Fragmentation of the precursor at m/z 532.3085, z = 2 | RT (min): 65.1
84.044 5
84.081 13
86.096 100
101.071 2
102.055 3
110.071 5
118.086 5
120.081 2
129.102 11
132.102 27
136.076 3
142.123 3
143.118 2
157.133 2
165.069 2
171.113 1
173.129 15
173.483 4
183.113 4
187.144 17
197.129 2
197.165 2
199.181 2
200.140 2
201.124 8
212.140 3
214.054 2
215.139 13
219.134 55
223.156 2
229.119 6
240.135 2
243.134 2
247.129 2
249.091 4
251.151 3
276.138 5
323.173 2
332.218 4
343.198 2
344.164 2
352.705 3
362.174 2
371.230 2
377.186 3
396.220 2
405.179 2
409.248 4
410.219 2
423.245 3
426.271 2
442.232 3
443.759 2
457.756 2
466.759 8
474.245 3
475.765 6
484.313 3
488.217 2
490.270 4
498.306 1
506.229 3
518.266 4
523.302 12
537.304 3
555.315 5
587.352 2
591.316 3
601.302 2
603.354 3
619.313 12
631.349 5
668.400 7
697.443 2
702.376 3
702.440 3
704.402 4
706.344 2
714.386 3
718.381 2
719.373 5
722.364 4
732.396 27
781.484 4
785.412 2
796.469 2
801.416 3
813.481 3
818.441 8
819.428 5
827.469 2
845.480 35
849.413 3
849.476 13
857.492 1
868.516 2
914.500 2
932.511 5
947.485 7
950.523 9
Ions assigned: y(1) +L 132.102 | y(2) +S 219.134 | y(3) +I 332.218 | y(6) +KEL 702.440 | y(7) +M(ox) 849.476 | y(8) +T 950.523 | y(8)²⁺ 475.765 | b(2) +IT 215.139 | b(3) +M(ox) 362.174 | b(4) +K 490.270 | b(5) +E 619.313 | b(6) +L 732.396 | b(7) +I 845.480 | b(7)²⁺ 423.245 | b(8) +S 932.511 | b(8)²⁺ 466.759 | y(2)-H2O 201.124 | b(2)-H2O 197.129 | b(3)-H2O 344.164 | b(4)-CH4SO 426.271 | b(5)-CH4SO 555.315 | b(5)-H2O 601.302 | b(6)-CH4SO 668.400 | b(6)-H2O 714.386 | b(7)-CH4SO 781.484 | b(7)-H2O 827.469 | b(8)-CH4SO 868.516 | b(8)-H2O 914.500 | b(8)-H2O²⁺ 457.756 | a(2) 187.144 | a(5) 591.316 | a(6) 704.402 | precursor-H2O²⁺ 523.302 | internal EL 243.134 | internal TM(ox) 249.091 | internal M(ox)K 276.138 | internal KEL 371.230 | internal TM(ox)K 377.186 | internal M(ox)KE 405.179 | internal KELI 484.313 | internal TM(ox)KE 506.229 | internal M(ox)KEL 518.266 | imm(E-H2O) 84.044 | imm(K-NH3) 84.081 | imm(L/I) 86.096 | imm(E) 102.055
Putative IDs:
- ITM(ox)KELISL, firm
Modified residues: oxidation on M3
Calculated mass: 1062.5995 Da
Precursor error: +2.8 ppm
Intensity explained: 72%
Bonds covered: 8 of 8
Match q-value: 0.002
Residues whose order the peaks leave open: none

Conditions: The sample originates from Homo sapiens. Peptides analyzed as is, no protease digest. Fragment spectra were generated by HCD and measured on Orbitrap Fusion.